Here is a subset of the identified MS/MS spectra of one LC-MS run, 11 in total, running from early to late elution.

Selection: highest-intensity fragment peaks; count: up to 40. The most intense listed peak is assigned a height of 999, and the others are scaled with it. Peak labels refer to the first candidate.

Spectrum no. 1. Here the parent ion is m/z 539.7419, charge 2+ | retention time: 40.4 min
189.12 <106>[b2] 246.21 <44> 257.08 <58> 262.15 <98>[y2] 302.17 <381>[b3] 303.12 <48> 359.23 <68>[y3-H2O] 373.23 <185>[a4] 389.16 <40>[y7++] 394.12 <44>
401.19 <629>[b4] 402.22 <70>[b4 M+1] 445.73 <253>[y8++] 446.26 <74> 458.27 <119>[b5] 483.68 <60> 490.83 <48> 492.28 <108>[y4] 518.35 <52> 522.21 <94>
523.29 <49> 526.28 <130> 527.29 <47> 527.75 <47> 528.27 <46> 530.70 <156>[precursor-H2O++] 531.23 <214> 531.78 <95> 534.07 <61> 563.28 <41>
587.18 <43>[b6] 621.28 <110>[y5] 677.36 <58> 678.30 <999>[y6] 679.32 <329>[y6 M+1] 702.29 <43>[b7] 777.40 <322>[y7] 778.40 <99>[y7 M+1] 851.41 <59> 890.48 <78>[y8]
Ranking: {"GMLVGEDDSR": 0.99}
Calculated mass: 1077.4761 Da | Error: -6.3 ppm | Bond coverage: 7 of 9 | Protein match: FAD-binding domain-containing protein (AB1Y20_014812, A0AB34IBZ7) | Order taken from the database: G1-M2, S9-R10

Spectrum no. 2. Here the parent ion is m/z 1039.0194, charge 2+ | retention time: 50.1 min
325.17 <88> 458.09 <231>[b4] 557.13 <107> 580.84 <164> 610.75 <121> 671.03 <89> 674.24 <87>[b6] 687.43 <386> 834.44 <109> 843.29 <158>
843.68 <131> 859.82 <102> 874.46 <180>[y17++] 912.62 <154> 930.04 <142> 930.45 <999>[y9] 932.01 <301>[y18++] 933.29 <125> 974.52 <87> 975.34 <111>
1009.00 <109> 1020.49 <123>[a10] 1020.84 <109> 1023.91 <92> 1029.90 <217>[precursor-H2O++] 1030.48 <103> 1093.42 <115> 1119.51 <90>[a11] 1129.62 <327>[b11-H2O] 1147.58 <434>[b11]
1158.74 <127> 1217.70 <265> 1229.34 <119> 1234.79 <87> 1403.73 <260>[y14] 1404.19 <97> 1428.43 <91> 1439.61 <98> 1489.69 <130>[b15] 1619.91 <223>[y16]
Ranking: {"VDDKTDGGLFVPTGSSEKPK": 0.90}
Calculated mass: 2076.0375 Da | Error: -6.4 ppm | Bond coverage: 6 of 19 | Protein match: 20 kDa chaperonin, chloroplastic (AB1Y20_011501, A0AB34IG45) | Order taken from the database: V1-D2, T5-D6, G7-V11, P12-S15, S16-K20

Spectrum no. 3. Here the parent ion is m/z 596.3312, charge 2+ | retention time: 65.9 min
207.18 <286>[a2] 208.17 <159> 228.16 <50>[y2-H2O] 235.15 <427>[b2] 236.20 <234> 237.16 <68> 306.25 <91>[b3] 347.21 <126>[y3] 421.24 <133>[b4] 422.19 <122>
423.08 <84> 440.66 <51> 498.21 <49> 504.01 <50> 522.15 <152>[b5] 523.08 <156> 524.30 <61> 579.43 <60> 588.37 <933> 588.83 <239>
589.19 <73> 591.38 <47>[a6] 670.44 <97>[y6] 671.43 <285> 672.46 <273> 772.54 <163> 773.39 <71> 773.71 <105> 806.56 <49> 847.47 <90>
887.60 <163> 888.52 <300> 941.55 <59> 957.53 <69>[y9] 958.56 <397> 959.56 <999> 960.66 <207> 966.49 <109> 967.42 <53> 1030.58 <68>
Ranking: {"YAADTPIITVK": 0.90}
Calculated mass: 1190.6547 Da | Error: -5.7 ppm | Bond coverage: 5 of 10 | Protein match: HP domain-containing protein (AB1Y20_017897, A0AB34JQ23) | Order taken from the database: Y1-A2, P6-I8, T9-K11

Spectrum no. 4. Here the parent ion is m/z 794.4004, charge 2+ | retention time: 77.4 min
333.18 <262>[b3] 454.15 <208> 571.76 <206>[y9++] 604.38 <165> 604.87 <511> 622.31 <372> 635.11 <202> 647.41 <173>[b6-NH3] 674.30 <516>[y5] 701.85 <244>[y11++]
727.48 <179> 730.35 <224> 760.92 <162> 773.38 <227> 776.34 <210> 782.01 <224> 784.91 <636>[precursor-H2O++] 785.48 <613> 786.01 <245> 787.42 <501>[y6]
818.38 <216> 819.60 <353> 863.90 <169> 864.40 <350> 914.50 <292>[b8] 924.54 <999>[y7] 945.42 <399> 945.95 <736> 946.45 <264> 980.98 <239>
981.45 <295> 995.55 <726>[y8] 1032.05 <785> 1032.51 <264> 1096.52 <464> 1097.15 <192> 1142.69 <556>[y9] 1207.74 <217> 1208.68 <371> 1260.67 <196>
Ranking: {"ANFLFAHLNEQQR": 0.99}
Calculated mass: 1586.7954 Da | Error: -5.7 ppm | Bond coverage: 7 of 12 | Protein match: protein-serine/threonine phosphatase (AB1Y20_009579, A0AB34K651) | Order taken from the database: A1-N2, N9-R13

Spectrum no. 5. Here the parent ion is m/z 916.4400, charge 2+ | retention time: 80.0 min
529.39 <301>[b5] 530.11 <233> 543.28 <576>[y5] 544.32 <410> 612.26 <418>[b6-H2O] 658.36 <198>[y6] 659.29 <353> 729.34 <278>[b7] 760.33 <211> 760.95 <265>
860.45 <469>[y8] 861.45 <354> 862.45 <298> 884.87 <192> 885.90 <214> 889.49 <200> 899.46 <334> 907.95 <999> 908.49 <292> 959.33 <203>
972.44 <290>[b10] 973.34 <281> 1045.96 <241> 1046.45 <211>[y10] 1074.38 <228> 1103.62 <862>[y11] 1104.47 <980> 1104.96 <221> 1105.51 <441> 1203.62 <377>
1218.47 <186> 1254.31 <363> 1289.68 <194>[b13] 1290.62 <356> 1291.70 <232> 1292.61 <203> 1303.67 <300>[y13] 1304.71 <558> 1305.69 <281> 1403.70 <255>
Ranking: {"WGGEVTVGSVTTDGPVDR": 0.90}
Calculated mass: 1830.8748 Da | Error: -5.1 ppm | Bond coverage: 6 of 17 | Protein match: Uncharacterized protein (AB1Y20_020754, A0AB34JY42) | Order taken from the database: W1-V5, T6-V7, S9-V10, G14-R18

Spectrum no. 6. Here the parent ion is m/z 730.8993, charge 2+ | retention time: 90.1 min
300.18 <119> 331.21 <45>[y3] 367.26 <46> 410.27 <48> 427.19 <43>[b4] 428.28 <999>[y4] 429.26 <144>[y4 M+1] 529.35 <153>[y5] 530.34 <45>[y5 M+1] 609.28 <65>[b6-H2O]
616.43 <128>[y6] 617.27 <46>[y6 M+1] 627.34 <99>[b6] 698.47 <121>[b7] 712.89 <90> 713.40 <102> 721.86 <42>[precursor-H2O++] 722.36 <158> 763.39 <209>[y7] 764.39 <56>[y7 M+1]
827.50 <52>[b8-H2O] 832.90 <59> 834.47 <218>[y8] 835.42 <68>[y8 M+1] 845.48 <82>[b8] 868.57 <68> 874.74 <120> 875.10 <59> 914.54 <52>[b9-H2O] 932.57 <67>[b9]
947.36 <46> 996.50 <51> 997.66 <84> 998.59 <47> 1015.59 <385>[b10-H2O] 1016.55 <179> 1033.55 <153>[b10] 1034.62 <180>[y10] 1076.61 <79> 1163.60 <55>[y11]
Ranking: {"LALESIAFSTPPSK": 0.99}
Calculated mass: 1459.7922 Da | Error: -5.6 ppm | Bond coverage: 8 of 13 | Protein match: Non-specific serine/threonine protein kinase (AB1Y20_001967, A0AB34J833) | Order taken from the database: L1-L3, S5-I6, P12-K14

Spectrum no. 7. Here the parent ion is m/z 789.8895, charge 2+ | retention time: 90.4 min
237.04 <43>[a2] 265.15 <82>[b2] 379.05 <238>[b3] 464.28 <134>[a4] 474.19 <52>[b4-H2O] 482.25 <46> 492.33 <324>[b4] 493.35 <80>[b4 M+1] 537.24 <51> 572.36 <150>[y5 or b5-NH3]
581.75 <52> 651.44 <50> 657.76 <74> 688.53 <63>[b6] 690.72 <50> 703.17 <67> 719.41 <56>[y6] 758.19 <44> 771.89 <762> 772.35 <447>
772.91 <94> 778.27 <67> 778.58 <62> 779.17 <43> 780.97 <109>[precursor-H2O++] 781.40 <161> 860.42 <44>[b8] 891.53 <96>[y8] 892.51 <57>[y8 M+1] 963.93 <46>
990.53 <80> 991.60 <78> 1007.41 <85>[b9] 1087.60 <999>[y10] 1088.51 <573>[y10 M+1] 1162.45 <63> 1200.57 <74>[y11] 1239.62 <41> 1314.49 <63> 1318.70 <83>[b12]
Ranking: {"TYNLPVGDFPDVNK": 0.99}
Calculated mass: 1577.7726 Da | Error: -5.1 ppm | Bond coverage: 7 of 13 | Protein match: Calmodulin (AB1Y20_003892, A0AB34J7Z0) | Order taken from the database: T1-Y2, P5-V6, G7-D8, P10-V12, N13-K14

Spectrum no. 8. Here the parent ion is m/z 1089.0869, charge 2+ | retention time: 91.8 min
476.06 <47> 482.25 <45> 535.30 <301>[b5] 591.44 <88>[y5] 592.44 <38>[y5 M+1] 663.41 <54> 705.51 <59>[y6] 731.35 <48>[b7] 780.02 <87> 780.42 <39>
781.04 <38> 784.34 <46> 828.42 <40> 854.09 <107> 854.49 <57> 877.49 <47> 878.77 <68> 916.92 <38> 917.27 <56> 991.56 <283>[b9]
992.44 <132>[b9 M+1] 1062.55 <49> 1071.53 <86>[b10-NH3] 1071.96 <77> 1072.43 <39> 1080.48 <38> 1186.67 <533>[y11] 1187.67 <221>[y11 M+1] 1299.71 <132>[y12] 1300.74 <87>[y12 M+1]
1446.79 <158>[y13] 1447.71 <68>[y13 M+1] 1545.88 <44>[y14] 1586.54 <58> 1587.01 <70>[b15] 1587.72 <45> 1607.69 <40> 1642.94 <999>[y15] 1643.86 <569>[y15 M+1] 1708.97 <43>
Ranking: {"SKYGVPVFLPNGNVNPAYLK": 0.90}
Calculated mass: 2176.1681 Da | Error: -4.1 ppm | Bond coverage: 7 of 19 | Protein match: Uncharacterized protein (AB1Y20_022173, A0AB34JIK0) | Order taken from the database: S1-V5, P10-V14, P16-K20

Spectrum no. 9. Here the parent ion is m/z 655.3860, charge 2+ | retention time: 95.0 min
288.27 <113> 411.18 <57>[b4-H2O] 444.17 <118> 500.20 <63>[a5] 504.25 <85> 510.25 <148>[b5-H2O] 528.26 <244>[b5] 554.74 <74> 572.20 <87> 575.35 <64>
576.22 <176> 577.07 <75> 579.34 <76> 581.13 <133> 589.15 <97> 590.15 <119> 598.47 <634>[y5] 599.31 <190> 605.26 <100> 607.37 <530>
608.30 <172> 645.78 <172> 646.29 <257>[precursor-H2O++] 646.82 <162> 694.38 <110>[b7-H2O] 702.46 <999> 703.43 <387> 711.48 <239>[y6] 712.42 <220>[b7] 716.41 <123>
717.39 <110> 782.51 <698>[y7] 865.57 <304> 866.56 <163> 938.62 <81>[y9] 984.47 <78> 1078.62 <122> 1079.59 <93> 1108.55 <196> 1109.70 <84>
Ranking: {"ELEGVAIPILQK": 0.90}
Calculated mass: 1308.7653 Da | Error: -6.0 ppm | Bond coverage: 4 of 11 | Protein match: Uncharacterized protein (AB1Y20_001834, A0AB34K8Y4) | Order taken from the database: E1-E3, G4-V5, P8-K12

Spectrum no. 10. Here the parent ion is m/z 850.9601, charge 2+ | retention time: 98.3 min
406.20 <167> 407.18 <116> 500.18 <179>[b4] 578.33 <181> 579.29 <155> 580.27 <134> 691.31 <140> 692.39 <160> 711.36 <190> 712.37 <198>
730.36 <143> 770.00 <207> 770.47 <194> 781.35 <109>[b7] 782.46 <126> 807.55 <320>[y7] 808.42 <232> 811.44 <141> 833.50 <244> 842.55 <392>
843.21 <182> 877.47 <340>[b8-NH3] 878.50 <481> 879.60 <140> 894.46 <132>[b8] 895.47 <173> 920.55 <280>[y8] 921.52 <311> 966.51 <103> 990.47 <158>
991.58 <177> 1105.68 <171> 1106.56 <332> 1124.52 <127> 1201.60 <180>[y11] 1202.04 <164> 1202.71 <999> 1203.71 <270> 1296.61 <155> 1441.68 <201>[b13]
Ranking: {"LEEQPALLANTNFLK": 0.90}
Calculated mass: 1699.9145 Da | Error: -5.2 ppm | Bond coverage: 4 of 14 | Protein match: PCI domain-containing protein (AB1Y20_021161, A0AB34JKR1) | Order taken from the database: L1-Q4, P5-L7, A9-F13, L14-K15

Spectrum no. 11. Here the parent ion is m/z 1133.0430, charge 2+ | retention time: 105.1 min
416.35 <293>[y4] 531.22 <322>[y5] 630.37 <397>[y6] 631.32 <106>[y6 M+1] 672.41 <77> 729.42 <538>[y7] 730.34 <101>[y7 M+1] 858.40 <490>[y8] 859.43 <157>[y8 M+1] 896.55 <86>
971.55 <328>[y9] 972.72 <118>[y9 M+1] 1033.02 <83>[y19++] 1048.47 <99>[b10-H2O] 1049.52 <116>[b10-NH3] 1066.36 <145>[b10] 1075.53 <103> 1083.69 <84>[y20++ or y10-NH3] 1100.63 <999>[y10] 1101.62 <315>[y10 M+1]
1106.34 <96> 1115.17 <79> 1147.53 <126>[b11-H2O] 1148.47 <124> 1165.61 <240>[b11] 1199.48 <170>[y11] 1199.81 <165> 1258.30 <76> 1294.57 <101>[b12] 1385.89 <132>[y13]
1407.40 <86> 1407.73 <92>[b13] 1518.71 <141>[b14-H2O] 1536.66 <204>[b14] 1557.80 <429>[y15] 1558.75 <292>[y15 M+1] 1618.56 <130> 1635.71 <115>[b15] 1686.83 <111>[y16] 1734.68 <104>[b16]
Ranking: {"VTYTNEGDDAVELEVVDGLAR": 0.99}
Calculated mass: 2264.0808 Da | Error: -4.1 ppm | Bond coverage: 12 of 20 | Protein match: Uncharacterized protein (AB1Y20_020885, A0AB34JUU1) | Order taken from the database: V1-T2, Y3-N5, G7-D8, D9-A10, G18-R21

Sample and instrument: Derived from Prymnesium parvum. Lyophilized cells lysed in urea/SDS buffer, sonicated, reduced (DTT), alkylated (IAA), trypsin digested; nanoLC C18 (150 mm) 183-min gradient, Orbitrap Fusion positive mode, data-dependent HCD with ion-trap MS2. Sample conditions: strain: 12B1; material: lyophilized cell pellet; extract: tryptic peptides (urea/SDS lysate). Peptides were produced with trypsin as the protease. Fragmentation: CID; instrument: Orbitrap Fusion. The fragment scans are low resolution (about ±0.5 m/z).